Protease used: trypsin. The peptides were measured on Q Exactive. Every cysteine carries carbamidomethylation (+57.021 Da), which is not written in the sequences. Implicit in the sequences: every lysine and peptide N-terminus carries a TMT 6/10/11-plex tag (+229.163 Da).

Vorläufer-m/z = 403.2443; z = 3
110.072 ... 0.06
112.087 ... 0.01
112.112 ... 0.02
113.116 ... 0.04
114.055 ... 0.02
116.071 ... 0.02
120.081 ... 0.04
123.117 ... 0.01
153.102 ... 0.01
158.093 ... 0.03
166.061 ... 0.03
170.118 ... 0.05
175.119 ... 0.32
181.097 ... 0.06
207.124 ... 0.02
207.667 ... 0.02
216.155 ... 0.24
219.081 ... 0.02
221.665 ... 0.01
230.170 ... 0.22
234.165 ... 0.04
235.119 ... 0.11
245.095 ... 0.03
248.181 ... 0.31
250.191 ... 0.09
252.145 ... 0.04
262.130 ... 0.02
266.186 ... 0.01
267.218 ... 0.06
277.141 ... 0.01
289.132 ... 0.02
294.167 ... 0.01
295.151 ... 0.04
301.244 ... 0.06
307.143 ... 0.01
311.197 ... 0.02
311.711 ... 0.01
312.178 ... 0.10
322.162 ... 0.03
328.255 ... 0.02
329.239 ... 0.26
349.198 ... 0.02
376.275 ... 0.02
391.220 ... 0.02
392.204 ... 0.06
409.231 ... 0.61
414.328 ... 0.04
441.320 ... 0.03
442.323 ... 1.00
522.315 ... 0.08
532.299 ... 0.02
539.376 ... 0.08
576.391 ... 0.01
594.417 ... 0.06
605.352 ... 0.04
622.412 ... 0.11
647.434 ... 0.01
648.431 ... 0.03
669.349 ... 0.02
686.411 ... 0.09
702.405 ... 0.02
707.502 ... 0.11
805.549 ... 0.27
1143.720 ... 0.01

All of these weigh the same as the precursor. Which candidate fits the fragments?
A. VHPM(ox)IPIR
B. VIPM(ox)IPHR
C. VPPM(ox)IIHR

VIPM(ox)IPHR, option B.

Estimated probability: 0.99
Fragment assignments:
  175.12 y1 +R
  312.18 y2 +H
  409.23 y3 +P
  522.32 y4 +I
  669.35 y5 +M(ox)
  329.24 b1 +V
  442.32 b2 +I
  539.38 b3 +P
  686.41 b4 +M(ox)
  158.09 y1-NH3
  294.17 y2-H2O
  295.15 y2-NH3
  391.22 y3-H2O
  392.20 y3-NH3
  605.35 y5-CH4SO
  702.41 y6-CH4SO
  622.41 b4-CH4SO
  301.24 a1
  414.33 a2
  207.12 int. PH-CO
  235.12 int. PH
  245.10 int. PM(ox)
  110.07 imm(H)
  112.09 imm(R-NH3)
  230.17 intact tag